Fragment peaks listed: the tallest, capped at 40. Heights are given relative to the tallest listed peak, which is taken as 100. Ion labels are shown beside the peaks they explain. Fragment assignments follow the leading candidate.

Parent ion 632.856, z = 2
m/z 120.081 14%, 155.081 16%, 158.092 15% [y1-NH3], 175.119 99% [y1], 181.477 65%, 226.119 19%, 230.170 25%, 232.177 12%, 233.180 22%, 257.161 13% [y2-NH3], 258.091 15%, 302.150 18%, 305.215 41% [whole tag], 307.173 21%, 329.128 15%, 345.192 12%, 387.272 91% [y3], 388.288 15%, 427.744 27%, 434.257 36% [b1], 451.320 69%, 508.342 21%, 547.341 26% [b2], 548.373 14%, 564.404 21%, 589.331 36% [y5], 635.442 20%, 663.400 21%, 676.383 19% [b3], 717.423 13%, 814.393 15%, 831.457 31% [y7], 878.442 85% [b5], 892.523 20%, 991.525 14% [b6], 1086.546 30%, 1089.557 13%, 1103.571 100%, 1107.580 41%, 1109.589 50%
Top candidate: [+304.2071]-ELESDLVR
How sure: 0.99
Theoretical neutral mass: 1263.6995 Da
Matched intensity: 40%
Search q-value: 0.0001
Protein: Golgin subfamily A member 4 (Golga4, Q91VW5)
Order taken from the database: S4-D5

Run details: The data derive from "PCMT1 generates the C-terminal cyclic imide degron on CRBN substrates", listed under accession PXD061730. The study covers Homo sapiens and Mus musculus. Conditions of this sample: run type: fraction series; material: hippocampus; tmt channels: wild type and Crbn knockout mice (4 each); fraction: 7. Proteolysis was carried out with trypsin. Instrument used: Orbitrap Eclipse. Fragmentation used: HCD.